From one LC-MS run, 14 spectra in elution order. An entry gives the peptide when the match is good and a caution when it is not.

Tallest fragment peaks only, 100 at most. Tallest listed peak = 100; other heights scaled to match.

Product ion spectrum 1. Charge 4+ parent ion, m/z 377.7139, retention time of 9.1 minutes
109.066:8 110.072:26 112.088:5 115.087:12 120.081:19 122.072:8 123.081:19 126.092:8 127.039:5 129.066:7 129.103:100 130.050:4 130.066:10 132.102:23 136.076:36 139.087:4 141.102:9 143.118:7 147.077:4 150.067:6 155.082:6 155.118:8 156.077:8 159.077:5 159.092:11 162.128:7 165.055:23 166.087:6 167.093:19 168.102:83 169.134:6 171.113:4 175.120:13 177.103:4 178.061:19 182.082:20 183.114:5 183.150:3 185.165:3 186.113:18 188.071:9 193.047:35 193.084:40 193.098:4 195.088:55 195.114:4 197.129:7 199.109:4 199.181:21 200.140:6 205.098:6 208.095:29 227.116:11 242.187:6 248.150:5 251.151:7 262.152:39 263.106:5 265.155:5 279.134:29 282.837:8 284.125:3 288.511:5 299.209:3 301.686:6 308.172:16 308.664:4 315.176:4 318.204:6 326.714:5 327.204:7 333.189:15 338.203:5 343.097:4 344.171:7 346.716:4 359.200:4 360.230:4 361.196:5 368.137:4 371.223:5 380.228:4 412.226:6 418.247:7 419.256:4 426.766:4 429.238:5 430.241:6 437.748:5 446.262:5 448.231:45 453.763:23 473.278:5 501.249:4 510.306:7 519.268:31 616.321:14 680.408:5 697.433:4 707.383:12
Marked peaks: y1 +W (205.098) | y2 +R (361.196) | y3 +S (448.231) | y4 +A (519.268) | y5 +P (616.321) | y5^2 (308.664) | b2 +GH (195.088) | b3 +L (308.172) | b6^2 +KKQ (346.716) | b8^2 +QA (446.262) | y2-NH3 (344.171) | b6-NH3^2 (338.203) | b8-NH3^2 (437.748) | a2 (167.093) | int ASR (315.176) | H immonium (110.072) | R-NH3 immonium (112.088) | W immonium (159.092)
Rank 1: GHLKKQQAPASRW with an M+1 precursor, very high, 99%

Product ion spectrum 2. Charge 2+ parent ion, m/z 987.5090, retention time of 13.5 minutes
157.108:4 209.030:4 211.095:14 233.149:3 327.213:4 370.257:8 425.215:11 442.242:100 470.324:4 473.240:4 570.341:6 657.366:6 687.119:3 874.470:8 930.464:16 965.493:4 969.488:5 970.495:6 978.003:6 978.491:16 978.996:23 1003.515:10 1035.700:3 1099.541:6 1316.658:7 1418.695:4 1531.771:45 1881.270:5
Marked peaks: y2 +TL (233.149) | y10 (874.470) | y11 +E (1003.515) | y14 +PSE (1316.658) | y16 +KS (1531.771) | b3 +RGL (327.213) | b4 +D (442.242) | b5 +K (570.341) | b6 +S (657.366) | b9 +PSE (970.495) | b10 +E (1099.541) | y6-H2O (473.240) | b4-NH3 (425.215) | parent-H2O^2 (978.003) | parent-NH3^2 (978.491) | parent-NH3^2 M+1 (978.996)
Rank 1: RGLDKSPSEERVGAGSGGTL with an M+1 precursor, high, 90%

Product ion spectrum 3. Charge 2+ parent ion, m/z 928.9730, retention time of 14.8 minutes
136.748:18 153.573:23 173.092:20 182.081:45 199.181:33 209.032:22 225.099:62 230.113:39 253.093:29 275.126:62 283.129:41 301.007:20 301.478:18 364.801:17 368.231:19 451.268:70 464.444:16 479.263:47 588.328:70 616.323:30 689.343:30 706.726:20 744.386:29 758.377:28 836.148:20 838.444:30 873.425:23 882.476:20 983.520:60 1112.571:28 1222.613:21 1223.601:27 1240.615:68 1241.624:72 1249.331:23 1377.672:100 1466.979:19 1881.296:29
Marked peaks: y1 +Y (182.081) | y2 +T (283.129) | y7 (882.476) | y8 +T (983.520) | y9 +E (1112.571) | y10 +Q (1240.615) | y11 +H (1377.672) | y11^2 (689.343) | b4 (479.263) | b5 +H (616.323) | b6 +Q (744.386) | b7 +E (873.425) | y10-H2O (1222.613) | y10-NH3 (1223.601) | a2 (199.181) | a4 (451.268) | a5 (588.328) | int DH-CO (225.099) | int TQ (230.113) | int DH (253.093) | int HH (275.126) | y10 M+1 (1241.624)
Rank 1: ILDHHQETRTITQTY with an M+1 precursor, very high, 99%

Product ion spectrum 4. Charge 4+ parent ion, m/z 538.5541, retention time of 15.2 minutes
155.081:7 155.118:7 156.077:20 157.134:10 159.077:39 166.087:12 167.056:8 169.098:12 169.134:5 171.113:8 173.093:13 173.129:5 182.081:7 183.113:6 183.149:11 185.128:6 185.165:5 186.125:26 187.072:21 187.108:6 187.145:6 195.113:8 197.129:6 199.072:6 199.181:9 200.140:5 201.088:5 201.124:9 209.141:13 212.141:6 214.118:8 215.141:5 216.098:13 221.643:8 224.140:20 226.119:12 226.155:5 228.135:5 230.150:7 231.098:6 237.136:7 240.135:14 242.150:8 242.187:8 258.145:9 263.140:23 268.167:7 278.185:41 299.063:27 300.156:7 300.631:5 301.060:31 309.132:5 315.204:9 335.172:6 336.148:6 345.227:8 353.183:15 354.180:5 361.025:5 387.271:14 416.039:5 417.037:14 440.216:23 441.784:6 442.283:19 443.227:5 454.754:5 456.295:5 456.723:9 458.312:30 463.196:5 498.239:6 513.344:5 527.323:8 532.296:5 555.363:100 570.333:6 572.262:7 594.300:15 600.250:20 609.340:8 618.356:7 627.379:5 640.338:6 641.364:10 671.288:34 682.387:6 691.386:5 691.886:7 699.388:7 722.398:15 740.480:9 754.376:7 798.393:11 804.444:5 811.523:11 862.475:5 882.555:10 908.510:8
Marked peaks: y3 +VRL (387.271) | y4 +A (458.312) | y5 +P (555.363) | y5^2 (278.185) | y7 +GK (740.480) | y8 +A (811.523) | y9 +A (882.555) | y9^2 (441.784) | y12^2 +ENK (627.379) | y13^2 +E (691.886) | y16^2 +VNQ (862.475) | b2 +N[Deamidated]A (187.072) | b3 +L (300.156) | b5 +KV (527.323) | b6 +N (641.364) | y12-H2O^2 (618.356) | y15-NH3^2 (804.444) | a2 (159.077) | int PAV (268.167) | int ENKA (443.227)
Rank 1: N[Deamidated]ALKVNQEENKAAGKPAVRL, very high, 98%

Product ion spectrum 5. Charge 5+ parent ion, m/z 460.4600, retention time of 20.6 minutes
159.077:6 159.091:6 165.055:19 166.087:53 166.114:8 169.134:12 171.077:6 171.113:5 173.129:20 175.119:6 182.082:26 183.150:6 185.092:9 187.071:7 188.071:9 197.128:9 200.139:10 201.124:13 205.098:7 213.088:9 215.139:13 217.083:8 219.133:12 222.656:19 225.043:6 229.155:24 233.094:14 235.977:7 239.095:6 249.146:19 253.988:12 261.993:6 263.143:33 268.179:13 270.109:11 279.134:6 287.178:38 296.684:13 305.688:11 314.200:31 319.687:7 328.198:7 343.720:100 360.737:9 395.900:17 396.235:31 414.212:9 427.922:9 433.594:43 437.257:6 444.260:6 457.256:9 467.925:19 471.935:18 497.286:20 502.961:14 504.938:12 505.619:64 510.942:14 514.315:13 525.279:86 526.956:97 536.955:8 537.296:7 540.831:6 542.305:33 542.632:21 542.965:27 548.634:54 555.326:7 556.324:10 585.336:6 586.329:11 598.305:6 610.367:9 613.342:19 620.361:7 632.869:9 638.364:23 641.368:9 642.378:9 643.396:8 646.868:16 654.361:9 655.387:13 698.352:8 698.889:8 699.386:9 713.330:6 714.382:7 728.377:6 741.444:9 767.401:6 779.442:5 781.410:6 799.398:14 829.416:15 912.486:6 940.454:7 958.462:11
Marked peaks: y3^2 +RRL (222.656) | y4^2 +E (287.178) | y5^2 +L (343.720) | y11^3 (433.594) | y12^3 +D (471.935) | y13^3 +T (505.619) | y14^3 +E (548.634) | y15^3 +L (586.329) | b5 (542.305) | b6 +L (655.387) | b6^2 (328.198) | b6^3 (219.133) | y4-NH3 (556.324) | y11-NH3^2 (641.368) | y12-NH3^2 (698.889) | b2-NH3 (268.179) | b4-NH3 (396.235) | b5-NH3 (525.279) | b5-NH3^2 (263.143) | b6-NH3 (638.364) | b6-NH3^2 (319.687) | b7-NH3 (767.401) | a5 (514.315) | int GE-CO (159.077) | int GE (187.071) | int AK (200.139) | int TD (217.083) | int RAGE (414.212) | y12-NH3^2 M+1 (699.386)
Rank 1: KRAGELETDAARAKDLERRL, high, 90%

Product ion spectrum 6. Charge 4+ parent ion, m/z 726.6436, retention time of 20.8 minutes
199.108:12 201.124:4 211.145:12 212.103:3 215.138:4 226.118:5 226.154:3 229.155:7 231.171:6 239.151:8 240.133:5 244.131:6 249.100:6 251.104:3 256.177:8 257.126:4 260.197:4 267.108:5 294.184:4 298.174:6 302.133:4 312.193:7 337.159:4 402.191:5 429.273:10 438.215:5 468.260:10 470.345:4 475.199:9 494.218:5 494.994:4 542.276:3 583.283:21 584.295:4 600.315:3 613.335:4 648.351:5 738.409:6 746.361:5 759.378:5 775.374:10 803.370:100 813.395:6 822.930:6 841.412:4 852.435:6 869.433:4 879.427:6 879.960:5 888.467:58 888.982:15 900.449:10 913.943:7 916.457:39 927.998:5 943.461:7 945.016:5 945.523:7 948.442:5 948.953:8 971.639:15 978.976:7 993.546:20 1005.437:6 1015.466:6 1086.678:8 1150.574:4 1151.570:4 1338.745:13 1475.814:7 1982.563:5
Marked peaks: y2 +KL (260.197) | y8 (971.639) | y9 +D (1086.678) | y11 +HD (1338.745) | y12 +H (1475.814) | y12^2 (738.409) | y15^2 +TAQ (888.467) | y16^2 +I (945.016) | y17^2 +P (993.546) | b2 +VR (256.177) | b4 +PD (468.260) | b5 +D (583.283) | b6 +Y (746.361) | b7 +G (803.370) | b7^2 (402.191) | b8 +I (916.457) | y15-NH3^2 (879.960) | b2-NH3 (239.151) | b4-NH3^2 (226.118) | a7 (775.374) | int TV (201.124) | int IP (211.145) | int IT (215.138) | int DK (244.131) | int PIT-H2O (294.184) | int PIT (312.193) | int PITAQH (648.351) | y16^2 M+1 (945.523)
Rank 1: VRPDDYGIPITAQHHDDKTVRNIKL with an M+2 precursor, very high, 99%

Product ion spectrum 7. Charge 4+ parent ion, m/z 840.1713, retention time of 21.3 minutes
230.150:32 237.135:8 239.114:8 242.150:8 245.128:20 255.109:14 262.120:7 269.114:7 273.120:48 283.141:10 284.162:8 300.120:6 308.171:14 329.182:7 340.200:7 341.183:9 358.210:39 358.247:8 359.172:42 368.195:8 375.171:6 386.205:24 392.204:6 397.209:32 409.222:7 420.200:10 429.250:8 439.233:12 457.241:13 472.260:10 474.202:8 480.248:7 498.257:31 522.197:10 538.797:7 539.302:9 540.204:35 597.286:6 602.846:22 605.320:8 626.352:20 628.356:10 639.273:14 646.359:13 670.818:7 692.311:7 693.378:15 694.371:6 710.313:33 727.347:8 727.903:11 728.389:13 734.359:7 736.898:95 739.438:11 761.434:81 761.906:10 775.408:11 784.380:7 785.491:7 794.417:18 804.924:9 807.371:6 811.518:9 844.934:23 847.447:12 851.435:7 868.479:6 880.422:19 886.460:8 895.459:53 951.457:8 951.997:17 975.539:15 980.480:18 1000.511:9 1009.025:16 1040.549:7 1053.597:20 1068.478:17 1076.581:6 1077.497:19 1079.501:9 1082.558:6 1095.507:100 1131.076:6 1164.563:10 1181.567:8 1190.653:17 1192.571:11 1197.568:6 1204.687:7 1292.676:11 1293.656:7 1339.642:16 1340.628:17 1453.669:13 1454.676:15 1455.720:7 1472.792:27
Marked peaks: y2 +SY (269.114) | y3 +K (397.209) | y4 +T (498.257) | y5 +K (626.352) | y6 +I (739.438) | y7 +E (868.479) | y9 +GK (1053.597) | y10 +H (1190.653) | y13 +PNA (1472.792) | y13^2 (736.898) | y15^2 +TD (844.934) | y16^2 +T (895.459) | y17^2 +I (951.997) | y18^2 +N (1009.025) | y19^2 +F (1082.558) | y20^2 +P (1131.076) | b4 (273.120) | b5 +L (386.205) | b6 +A (457.241) | b9 +VHT (794.417) | b10 +G (851.435) | b11 +E (980.480) | b12 +D (1095.507) | b13 +P (1192.571) | b14 +F (1339.642) | b15 +N (1453.669) | b15^2 (727.347) | y4-H2O (480.248) | y13-NH3^2 (728.389) | y16-H2O^2 (886.460) | y18-NH3^2 (1000.511) | b4-H2O (255.109) | b5-H2O (368.195) | b6-H2O (439.233) | b12-H2O (1077.497) | a5 (358.210) | a6 (429.250) | a13 (1164.563) | int KT (230.150) | int VH (237.135) | int HT (239.114) | int AGL (242.150) | int PF (245.128) | int FN (262.120) | int PNA (283.141) | int AVH (308.171) | int NIT (329.182) | int KTK (358.247) | int PFN (359.172) | int AVHT (409.222) | int PNAH (420.200) | int PFNI (472.260) | int DPFN (474.202) | int PNAHGK (605.320) | b15 M+1 (1454.676)
Rank 1: SGAGLAVHTGEDPFNITTDPNAHGKEIKTKSY with an M+2 precursor, low, 50% or SGAGIAVHTGEDPFNITTDPNAHGKEIKTKSY with an M+2 precursor, low, 50%
The sequence fits with Ile and with Leu.

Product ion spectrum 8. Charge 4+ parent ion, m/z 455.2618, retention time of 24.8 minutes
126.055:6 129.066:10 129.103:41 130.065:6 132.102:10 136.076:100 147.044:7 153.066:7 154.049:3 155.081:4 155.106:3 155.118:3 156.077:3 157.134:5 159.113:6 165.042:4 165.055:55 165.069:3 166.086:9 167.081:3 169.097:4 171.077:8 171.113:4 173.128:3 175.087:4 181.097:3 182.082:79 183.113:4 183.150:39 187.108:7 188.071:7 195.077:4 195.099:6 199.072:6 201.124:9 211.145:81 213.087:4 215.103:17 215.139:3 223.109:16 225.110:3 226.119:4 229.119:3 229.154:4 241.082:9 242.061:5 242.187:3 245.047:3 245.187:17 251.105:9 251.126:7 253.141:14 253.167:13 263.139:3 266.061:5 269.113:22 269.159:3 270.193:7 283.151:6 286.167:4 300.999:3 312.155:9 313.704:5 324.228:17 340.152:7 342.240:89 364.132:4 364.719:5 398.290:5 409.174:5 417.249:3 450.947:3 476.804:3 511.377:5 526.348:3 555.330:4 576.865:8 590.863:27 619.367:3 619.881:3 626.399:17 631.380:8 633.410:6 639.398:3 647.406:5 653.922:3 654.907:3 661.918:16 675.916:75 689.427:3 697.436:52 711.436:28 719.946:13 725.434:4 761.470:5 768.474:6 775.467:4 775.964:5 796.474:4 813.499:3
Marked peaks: y1 +Y (182.082) | y2 +S (269.113) | b2 +IR (270.193) | b4 +LK (511.377) | b5 +D (626.399) | b5^2 (313.704) | b8^2 +VAR (476.804) | b10^2 +VE (590.863) | b11^2 +L (647.406) | b12^2 +G (675.916) | b12^3 (450.947) | b13^2 +A (711.436) | b14^2 +Q (775.467) | y2-H2O (251.105) | b2-NH3 (253.167) | int RLK (398.290) | Y immonium (136.076) | b14^2 M+1 (775.964)
Rank 1: IRLKDVARVELGAQSY, very high, 99%

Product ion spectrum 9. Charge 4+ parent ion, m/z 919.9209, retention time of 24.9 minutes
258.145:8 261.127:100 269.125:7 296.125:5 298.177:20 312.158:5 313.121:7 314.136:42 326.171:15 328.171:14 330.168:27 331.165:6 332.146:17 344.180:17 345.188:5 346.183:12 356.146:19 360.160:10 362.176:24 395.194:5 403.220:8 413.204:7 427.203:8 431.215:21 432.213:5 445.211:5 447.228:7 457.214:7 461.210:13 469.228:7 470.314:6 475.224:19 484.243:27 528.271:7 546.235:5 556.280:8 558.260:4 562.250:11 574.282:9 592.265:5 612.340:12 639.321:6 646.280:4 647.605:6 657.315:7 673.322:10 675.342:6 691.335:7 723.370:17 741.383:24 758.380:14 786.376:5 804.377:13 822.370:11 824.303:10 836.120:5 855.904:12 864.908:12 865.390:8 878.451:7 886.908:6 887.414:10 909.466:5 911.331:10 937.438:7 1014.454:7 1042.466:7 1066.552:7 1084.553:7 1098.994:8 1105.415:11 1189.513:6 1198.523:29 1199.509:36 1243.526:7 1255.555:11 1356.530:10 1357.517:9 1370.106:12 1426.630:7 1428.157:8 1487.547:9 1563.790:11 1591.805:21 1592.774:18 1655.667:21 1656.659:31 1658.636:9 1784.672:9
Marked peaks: y2 +MY (313.121) | y7 (824.303) | y8 +S (911.331) | y10 +GH (1105.415) | y13 +GGH (1356.530) | y14 +M (1487.547) | y16 +PA (1655.667) | y17 +E (1784.672) | y22^2 (1198.523) | y25^2 +TEI (1370.106) | y26^2 +I (1426.630) | b2 +M[Oxidation]L (261.127) | b3 +T (362.176) | b5 +TE (592.265) | b6 +V (691.335) | b7 +M (822.370) | y22-H2O^2 (1189.513) | b3-CH4SO (298.177) | b4-H2O (445.211) | b6-H2O (673.322) | b7-CH4SO (758.380) | b7-H2O (804.377) | int TEV-H2O (312.158) | int TTE-H2O (314.136) | int ITE-H2O (326.171) | int TEV (330.168) | int TTE (332.146) | int ITE (344.180) | int PEE (356.146) | int EVM (360.160) | int TTEV (431.215) | int EIPE (469.228) | int MITE (475.224) | int PEEK (484.243) | y16 M+1 (1656.659)
Rank 1: M[Oxidation]LTTEVMITEIPEEKKEPAMGGHGHSHGMEGMY with an M+3 precursor, high, 90%

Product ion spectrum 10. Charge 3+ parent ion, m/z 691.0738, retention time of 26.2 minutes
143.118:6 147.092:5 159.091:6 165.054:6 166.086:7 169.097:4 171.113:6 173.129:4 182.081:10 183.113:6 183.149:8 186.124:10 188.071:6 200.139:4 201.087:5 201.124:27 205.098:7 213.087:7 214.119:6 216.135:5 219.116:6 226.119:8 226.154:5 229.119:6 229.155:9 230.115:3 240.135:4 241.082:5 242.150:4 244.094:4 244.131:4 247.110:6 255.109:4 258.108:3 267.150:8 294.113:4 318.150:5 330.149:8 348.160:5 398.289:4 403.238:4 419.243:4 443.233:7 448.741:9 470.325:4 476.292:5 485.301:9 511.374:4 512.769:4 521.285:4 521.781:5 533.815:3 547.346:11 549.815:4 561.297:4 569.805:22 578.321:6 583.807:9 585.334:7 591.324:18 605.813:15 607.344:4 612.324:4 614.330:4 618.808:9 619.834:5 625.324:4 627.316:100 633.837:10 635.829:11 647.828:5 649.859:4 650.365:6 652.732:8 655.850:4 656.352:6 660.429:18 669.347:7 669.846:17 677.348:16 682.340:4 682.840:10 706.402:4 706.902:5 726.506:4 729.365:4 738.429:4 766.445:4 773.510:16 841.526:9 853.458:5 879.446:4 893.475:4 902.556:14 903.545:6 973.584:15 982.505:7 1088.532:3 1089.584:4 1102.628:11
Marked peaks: y3 +RIM (419.243) | y4 +K (547.346) | y5 +I (660.429) | y6 +I (773.510) | y7 +E (902.556) | y8 +A (973.584) | y9 +E (1102.628) | y16^3 (652.732) | b2 +DK (244.131) | b7 (841.526) | b8^2 +Q (485.301) | b9^2 +E (549.815) | b10^2 +A (585.334) | b11^2 +E (649.859) | b12^2 +I (706.402) | y10-NH3^2 (607.344) | b2-H2O (226.119) | b8-H2O^2 (476.292) | a2 (216.135) | b12^2 M+1 (706.902)
Rank 1: DKRLISKQEAEIIKRIM, very high, 99%

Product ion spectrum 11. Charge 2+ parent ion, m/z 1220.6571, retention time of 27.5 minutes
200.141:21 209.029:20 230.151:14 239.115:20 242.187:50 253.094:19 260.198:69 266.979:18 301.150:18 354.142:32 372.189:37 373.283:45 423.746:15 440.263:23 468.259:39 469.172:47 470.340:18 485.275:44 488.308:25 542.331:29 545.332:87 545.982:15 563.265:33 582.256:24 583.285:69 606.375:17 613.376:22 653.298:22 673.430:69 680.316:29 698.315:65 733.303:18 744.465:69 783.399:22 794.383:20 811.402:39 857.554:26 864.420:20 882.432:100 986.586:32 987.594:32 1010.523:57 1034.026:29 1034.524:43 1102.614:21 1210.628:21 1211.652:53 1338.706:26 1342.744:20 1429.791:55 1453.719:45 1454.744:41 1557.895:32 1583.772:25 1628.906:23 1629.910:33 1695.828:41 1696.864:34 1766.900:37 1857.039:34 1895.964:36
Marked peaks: y2 +KL (260.198) | y3 +I (373.283) | y4 +D (488.308) | y5 +G (545.332) | y6 +K (673.430) | y7 +A (744.465) | y8 +I (857.554) | y9 +E (986.586) | y12 +LQD (1342.744) | y13 +S (1429.791) | y14 +K (1557.895) | y15 +A (1628.906) | y17 +DL (1857.039) | b2 +TK (230.151) | b4 +TH (468.259) | b5 +D (583.285) | b6 +D (698.315) | b7 +L (811.402) | b8 +A (882.432) | b9 +K (1010.523) | b11 +SL (1210.628) | b12 +Q (1338.706) | b13 +D (1453.719) | b16 +EIA (1766.900) | b19^2 +KGD (1034.026) | y2-H2O (242.187) | b7-NH3 (794.383) | b8-H2O (864.420) | a4 (440.263) | a7 (783.399) | parent-NH3^2 (1211.652) | int AK (200.141) | int TH (239.115) | int HD (253.094) | int KGD (301.150) | int THD (354.142) | int AKGD (372.189) | int THDD (469.172) | y9 M+1 (987.594) | b19^2 M+1 (1034.524) | y15 M+1 (1629.910)
Rank 1: TKTHDDLAKSLQDEIAKGDIKL with an M+1 precursor, high, 90%

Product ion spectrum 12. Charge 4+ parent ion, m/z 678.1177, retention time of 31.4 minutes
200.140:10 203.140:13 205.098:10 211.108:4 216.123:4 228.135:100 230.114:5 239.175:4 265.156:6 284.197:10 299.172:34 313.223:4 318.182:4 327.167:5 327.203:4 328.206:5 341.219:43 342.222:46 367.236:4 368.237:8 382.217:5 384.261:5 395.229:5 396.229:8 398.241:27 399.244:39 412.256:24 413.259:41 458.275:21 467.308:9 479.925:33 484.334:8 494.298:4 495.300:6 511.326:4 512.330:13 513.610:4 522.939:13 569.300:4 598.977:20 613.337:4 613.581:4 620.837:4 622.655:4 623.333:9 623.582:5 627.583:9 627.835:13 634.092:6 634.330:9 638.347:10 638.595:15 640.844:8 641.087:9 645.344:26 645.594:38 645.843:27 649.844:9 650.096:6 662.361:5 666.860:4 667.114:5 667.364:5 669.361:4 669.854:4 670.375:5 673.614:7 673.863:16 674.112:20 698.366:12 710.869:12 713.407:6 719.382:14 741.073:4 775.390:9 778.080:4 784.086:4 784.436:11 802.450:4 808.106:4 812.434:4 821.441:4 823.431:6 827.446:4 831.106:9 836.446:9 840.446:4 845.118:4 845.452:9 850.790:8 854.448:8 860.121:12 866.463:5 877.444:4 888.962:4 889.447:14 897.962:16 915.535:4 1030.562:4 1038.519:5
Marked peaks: y2 +AL (203.140) | y9 (915.535) | y9^2 (458.275) | y10 +D (1030.562) | b5 (569.300) | b7 +ER (854.448) | b12^2 (719.382) | b12^3 (479.925) | b13^3 +E (522.939) | b14^2 +L (840.446) | b15^2 +D (897.962) | b15^3 (598.977) | b16^3 +A (622.655) | b18^3 +AR (698.366) | b19^3 +K (741.073) | b22^3 +QTG (836.446) | b23^3 +A (860.121) | b12-NH3^2 (710.869) | b13-NH3^2 (775.390) | b15-H2O^2 (888.962) | b15-NH3^2 (889.447) | parent-H2O^4 (673.614) | parent-NH3^4 (673.863) | int TGA (230.114) | parent-NH3^4 M+1 (674.112)
Rank 1: [Formyl]-AALERERQRLADELDAARKQTGAL, very low, 35%

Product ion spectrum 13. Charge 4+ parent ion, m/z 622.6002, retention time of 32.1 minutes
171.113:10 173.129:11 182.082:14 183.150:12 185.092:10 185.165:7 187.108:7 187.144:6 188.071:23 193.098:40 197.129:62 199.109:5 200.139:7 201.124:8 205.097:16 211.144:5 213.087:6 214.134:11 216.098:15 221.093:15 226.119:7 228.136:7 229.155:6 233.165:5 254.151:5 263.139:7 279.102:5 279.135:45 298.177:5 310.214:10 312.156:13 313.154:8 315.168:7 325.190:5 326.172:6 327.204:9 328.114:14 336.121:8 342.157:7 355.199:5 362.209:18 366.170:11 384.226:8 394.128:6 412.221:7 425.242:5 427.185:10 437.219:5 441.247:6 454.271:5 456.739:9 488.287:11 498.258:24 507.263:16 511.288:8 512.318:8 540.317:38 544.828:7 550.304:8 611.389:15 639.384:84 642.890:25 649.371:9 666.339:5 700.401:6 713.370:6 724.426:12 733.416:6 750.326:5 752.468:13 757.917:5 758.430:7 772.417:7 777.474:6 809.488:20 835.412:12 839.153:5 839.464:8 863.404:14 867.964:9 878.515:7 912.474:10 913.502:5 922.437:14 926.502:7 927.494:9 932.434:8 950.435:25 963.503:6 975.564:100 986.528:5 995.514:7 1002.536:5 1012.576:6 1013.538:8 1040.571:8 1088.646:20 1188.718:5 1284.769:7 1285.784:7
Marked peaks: y3 +RDF (437.219) | y4 +L (550.304) | y5 +V (649.371) | y5^2 (325.190) | y6 +K (777.474) | y7 +T (878.515) | y8 +P (975.564) | y8^2 (488.287) | y9 +L (1088.646) | y9^2 (544.828) | y11 +PV (1284.769) | y11^2 (642.890) | y12^2 +D (700.401) | y13^2 +D (757.917) | y15^2 +GY (867.964) | b4 (384.226) | b5 +G (441.247) | b6 +V (540.317) | b7 +V (639.384) | b8 +I (752.468) | b9 +G (809.488) | a6 (512.318) | a7 (611.389) | int PVL (310.214) | int DPV (312.156) | int GPTG (313.154) | int PTK (327.204) | int DDP (328.114) | int GYD (336.121) | int PTGV (355.199) | int YDD (394.128) | int DPVL (425.242) | int DDPV (427.185) | int PTGVV (454.271)
Rank 1: KGPTGVVIGYDDPVLPTKVLRDF with an M+1 precursor, very high, 99%

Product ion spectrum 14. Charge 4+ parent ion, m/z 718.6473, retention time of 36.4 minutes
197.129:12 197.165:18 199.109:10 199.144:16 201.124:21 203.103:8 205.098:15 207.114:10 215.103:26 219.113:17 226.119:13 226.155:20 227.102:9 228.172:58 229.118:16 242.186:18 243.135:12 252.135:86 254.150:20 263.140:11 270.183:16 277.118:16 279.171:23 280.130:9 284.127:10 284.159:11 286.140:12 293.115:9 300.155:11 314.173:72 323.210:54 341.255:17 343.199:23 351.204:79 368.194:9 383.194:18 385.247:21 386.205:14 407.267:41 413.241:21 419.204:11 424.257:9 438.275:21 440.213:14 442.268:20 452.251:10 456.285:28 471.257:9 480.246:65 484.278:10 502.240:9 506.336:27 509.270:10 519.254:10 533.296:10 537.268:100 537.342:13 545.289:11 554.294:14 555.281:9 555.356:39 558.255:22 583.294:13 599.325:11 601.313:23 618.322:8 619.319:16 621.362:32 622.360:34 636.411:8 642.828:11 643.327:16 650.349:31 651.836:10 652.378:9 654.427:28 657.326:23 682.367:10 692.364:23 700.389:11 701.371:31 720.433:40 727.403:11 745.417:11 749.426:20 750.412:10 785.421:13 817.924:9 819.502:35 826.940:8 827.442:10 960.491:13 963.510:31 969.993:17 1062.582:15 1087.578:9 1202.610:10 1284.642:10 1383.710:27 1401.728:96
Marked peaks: y2 +IF (279.171) | y3 +K (407.267) | y4 +V (506.336) | y5 +D (621.362) | y6 +V (720.433) | y7 +V (819.502) | b4 (386.205) | b6 +GD (558.255) | b7 +V (657.326) | b8 +K (785.421) | b12^2 (601.313) | b13^2 +T (651.836) | b14 +V (1401.728) | b14^2 (701.371) | b17^2 +PPG (826.940) | b23^3 (750.412) | b4-H2O (368.194) | b13-H2O (1284.642) | b13-H2O^2 (642.828) | b13-NH3^2 (643.327) | b14-H2O (1383.710) | b14-H2O^2 (692.364) | b17-H2O^2 (817.924) | b20-H2O^2 (960.491) | int PPG (252.135) | int PGV (254.150) | int GIV (270.183) | int GVE (286.140) | int EGI (300.155) | int VVD (314.173) | int VKI (341.255) | int DVK (343.199) | int VPPG (351.204) | int PGVE (383.194) | int VVDV (413.241) | int VDVK (442.268) | int DVKI (456.285) | int PPGVE (480.246) | int PPGVEG (537.268) | y5 M+1 (622.360) | b17^2 M+1 (827.442)
Rank 1: GEKAGDVKDTSLTVPPGVEGIVVDVKIF with an M+2 precursor, very high, 99%

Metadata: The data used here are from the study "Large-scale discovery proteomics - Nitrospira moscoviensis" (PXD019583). This one is from Nitrospira moscoviensis. Recorded for this sample: strain: M-1; genome: NZ_CP011801.1; material: cells; medium: NOB mineral salts medium with nitrite; setting: membrane bioreactor, steady state; extract: membrane protein fraction (DDM solubilised). Digestion: chymotrypsin. Note that the instrument was Q Exactive.